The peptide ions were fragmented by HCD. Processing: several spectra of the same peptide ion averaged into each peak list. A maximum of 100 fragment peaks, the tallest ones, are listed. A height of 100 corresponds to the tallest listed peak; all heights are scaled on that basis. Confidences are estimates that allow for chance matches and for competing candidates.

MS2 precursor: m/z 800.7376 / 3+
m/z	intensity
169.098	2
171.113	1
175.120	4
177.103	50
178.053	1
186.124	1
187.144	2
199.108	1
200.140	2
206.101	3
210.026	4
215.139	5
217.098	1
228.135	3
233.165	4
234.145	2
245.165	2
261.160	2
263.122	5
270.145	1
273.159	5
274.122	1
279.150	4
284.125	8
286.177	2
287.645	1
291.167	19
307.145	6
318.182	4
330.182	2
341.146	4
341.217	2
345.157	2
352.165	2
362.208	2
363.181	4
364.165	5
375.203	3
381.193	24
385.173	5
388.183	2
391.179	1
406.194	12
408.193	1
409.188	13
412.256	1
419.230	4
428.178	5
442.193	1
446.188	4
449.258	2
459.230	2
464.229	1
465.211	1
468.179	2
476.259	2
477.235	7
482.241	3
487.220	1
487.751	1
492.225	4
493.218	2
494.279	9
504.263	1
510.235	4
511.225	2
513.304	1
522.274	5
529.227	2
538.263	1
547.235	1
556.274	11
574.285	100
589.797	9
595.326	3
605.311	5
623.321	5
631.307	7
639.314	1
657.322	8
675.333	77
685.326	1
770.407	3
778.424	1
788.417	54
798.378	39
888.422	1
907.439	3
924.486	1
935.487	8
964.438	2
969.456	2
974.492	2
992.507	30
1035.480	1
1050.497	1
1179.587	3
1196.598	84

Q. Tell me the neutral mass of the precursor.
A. The neutral mass is 2399.191 Da, from (m/z − 1.00728) × 3.

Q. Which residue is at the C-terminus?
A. That is lysine (K).

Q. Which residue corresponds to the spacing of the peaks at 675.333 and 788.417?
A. It works out to 113.084, which fits leucine or isoleucine (L/I) (residue mass 113.084).

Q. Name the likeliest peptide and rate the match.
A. GQVKWFNESKGFGFITPADGSK - 99%

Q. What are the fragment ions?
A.
internal PA: 169.10
internal TP-CO: 171.11
internal KG: 186.12
internal IT-CO: 187.14
internal TP: 199.11
internal QV-CO: 200.14
internal IT: 215.14
internal QV: 228.14
internal FI-CO: 233.17
y2: 234.15
internal FI: 261.16
internal TPA: 270.15
y3-H2O: 273.16
internal PAD: 284.13
y6(2+): 287.65
y3: 291.17
internal GFI: 318.18
internal PADG: 341.15
internal FGF: 352.17
internal FIT: 362.21
internal TPAD: 385.17
y4-H2O: 388.18
y4: 406.19
internal GFGF: 409.19
internal GFIT: 419.23
internal PADGS: 428.18
y5: 477.24
y10-H2O(2+): 487.75
y6-H2O: 556.27
y6: 574.29
y12-H2O(2+): 589.80
y7-H2O: 657.32
y7: 675.33
y8-H2O: 770.41
y8: 788.42
y9: 935.49
y10-H2O: 974.49
y10: 992.51
y12: 1196.60

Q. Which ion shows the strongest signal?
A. What appears at m/z 574.285 is y6, namely the last 6 residues (PADGSK), charge 1+.

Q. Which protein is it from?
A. Cold shock-like protein CspC (cspC, P0A9Y6), residues 6 to 27.